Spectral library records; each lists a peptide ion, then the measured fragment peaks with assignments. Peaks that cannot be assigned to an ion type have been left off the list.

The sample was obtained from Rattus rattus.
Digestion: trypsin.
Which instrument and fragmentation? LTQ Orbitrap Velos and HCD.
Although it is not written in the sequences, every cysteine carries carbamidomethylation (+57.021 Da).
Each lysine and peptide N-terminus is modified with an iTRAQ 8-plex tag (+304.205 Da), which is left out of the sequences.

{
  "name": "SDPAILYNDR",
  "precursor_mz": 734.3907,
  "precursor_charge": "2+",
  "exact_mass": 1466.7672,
  "mz_array": [112.087, 136.076, 158.092, 175.119, 273.119, 282.181, 284.124, 290.146, 387.162, 392.241, 395.265, 404.188, 489.257, 507.268, 550.225, 567.251, 647.361, 675.358, 680.335, 788.447, 944.490, 961.511],
  "intensity_array": [7, 22, 20, 100, 9, 46, 8, 7, 14, 17, 11, 6, 11, 59, 7, 11, 6, 17, 9, 5, 5, 52],
  "ion": ["imm R-NH3", "imm Y", "y1-NH3", "y1", "y2-NH3", "int. PAI", "int. DPA", "y2", "y3-NH3", "b1", "int. PAIL", "y3", "b2-H2O", "b2", "y4-NH3", "y4", "a4", "b4", "y5", "b5", "y8-NH3", "y8"]
}
Confidence: 99%

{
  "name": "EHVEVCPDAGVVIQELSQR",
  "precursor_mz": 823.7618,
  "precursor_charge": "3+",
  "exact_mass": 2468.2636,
  "mz_array": [110.071, 133.043, 175.119, 185.092, 201.124, 213.087, 216.098, 229.118, 237.135, 242.150, 256.166, 258.108, 284.124, 286.159, 303.177, 335.693, 341.146, 371.193, 373.118, 373.183, 390.210, 400.215, 434.252, 440.213, 449.749, 503.293, 529.764, 543.317, 553.296, 571.310, 632.336, 635.803, 642.384, 670.379, 699.833, 743.372, 760.394, 771.426, 799.422, 870.495, 873.479, 898.489, 972.548, 1058.520, 1071.618, 1128.640, 1199.676],
  "intensity_array": [26, 19, 21, 6, 5, 27, 6, 9, 5, 9, 6, 10, 15, 84, 6, 36, 19, 13, 20, 7, 14, 100, 68, 10, 33, 23, 20, 20, 5, 86, 16, 12, 11, 26, 7, 10, 25, 6, 49, 6, 31, 23, 32, 11, 5, 11, 8],
  "ion": ["imm H", "imm C(cam)", "y1", "int. PD-CO", "int. LS", "int. PD", "int. SQ", "int. VE", "int. HV", "int. IQ", "int. GVV", "int. QE", "int. PDA", "b2(2+)", "y2", "b3(2+)", "int. PDAG", "int. IQE", "int. CPD", "y3-NH3", "y3", "b4(2+)", "b1", "int. PDAGV", "b5(2+)", "y4", "b6(2+)", "a2", "b2-H2O", "b2", "y5", "b8(2+)", "a3", "b3", "b10(2+)", "y6-NH3", "y6", "a4", "b4", "a5", "y7", "b5", "y8", "b6", "y9", "y10", "y11"]
}
Confidence: 99%

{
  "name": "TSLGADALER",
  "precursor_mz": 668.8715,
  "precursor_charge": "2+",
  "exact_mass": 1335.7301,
  "mz_array": [102.055, 112.087, 158.093, 175.119, 244.093, 258.109, 258.145, 287.136, 304.162, 315.130, 357.177, 400.220, 406.259, 417.248, 475.281, 488.284, 493.290, 663.398, 731.368, 849.462],
  "intensity_array": [7, 12, 26, 100, 30, 9, 11, 25, 8, 16, 12, 11, 5, 5, 9, 46, 9, 6, 5, 6],
  "ion": ["imm E", "imm R-NH3", "y1-NH3", "y1", "int. GAD", "int. ADA", "int. SLG", "y2-NH3", "y2", "int. GADA", "int. LGAD", "y3-NH3", "b1", "y3", "b2-H2O", "y4", "b2", "b4", "y7", "b6"]
}
Confidence: 99%

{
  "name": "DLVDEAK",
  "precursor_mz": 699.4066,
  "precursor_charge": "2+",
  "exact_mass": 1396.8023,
  "mz_array": [102.055, 305.210, 420.237, 451.317, 505.327, 533.321, 747.413],
  "intensity_array": [6, 3, 100, 4, 9, 12, 4],
  "ion": ["imm E", "whole tag", "b1", "y1", "a2", "b2", "b4"]
}
Confidence: 98%

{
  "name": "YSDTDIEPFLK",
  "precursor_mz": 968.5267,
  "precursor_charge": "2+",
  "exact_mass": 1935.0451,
  "mz_array": [136.076, 305.209, 440.278, 451.315, 468.272, 537.296, 555.304, 670.333, 886.406],
  "intensity_array": [93, 31, 62, 33, 100, 12, 18, 57, 82],
  "ion": ["imm Y", "whole tag", "a1", "y1", "b1", "b2-H2O", "b2", "b3", "b5"]
}
Confidence: 99%